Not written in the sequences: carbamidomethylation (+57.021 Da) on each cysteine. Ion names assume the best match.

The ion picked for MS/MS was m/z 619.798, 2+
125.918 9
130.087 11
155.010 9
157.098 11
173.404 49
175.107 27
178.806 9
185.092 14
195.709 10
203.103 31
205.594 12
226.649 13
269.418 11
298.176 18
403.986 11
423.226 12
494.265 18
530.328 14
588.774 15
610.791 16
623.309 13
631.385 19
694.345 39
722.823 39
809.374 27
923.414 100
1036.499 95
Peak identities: 923.414: y_8; 1036.499: y_9; 694.345: y_6; 203.103: b_2; 809.374: y_7; 175.107: a_2; 298.176: b_3-H2O; 494.265: y_4; 610.791: parent-H2O++; 185.092: b_2-H2O; 623.309: y_5; 423.226: y_3; 130.087: y_1-NH3
Candidate: TTLNDAEAFEK
Confidence: confident
Intensity explained: 64%; Protein: Multifunctional 2-oxoglutarate metabolism enzyme (kgd, A0A0D8FS52); Residues: 547-557; Protein's organism: Ferrimicrobium acidiphilum; Specificity: one end was not made by the enzyme; Stretches of unproven order: F9-K11

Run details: The sample originates from Ferrimicrobium acidiphilum DSM 19497. Recorded for this sample: strain: DSM 19497; material: cells. Cleavage enzyme: trypsin. Instrument: Orbitrap Fusion; fragmentation: HCD.